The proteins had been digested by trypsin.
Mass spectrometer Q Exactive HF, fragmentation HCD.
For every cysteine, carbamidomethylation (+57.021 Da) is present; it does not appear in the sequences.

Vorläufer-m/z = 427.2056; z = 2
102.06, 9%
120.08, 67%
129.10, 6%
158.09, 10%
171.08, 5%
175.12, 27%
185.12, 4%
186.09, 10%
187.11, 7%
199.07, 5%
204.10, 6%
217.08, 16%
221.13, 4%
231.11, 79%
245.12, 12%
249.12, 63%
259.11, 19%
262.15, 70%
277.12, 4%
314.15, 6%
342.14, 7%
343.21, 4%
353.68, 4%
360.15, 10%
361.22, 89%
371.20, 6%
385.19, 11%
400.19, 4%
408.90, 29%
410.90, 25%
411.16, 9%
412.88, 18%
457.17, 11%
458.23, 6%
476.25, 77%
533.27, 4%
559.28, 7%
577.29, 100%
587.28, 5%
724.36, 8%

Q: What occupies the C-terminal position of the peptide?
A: R, that is, arginine.

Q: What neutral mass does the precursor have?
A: M = (m/z − 1.00728) × 2 = 852.397 Da.

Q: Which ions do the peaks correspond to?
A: 175.12 -> y1+, 262.15 -> y2+, 361.22 -> y3+, 476.25 -> y4+, 577.29 -> y5+, 724.36 -> y6+, 277.12 -> b2+, 158.09 -> y1-NH3+, 245.12 -> y2-NH3+, 343.21 -> y3-H2O+, 458.23 -> y4-H2O+, 559.28 -> y5-H2O+, 353.68 -> y6-H2O++, 259.11 -> b2-H2O+, 360.15 -> b3-H2O+, 102.06 -> a1+, 249.12 -> a2+, 187.11 -> VS internal, 199.07 -> TD-H2O internal, 217.08 -> TD internal, 120.08 -> imm(F)

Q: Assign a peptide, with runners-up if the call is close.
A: EFTDVSR
Estimated confidence: 99%
Close rivals: nothing close

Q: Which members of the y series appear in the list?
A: y1, y2, y3, y4, y5 and y6.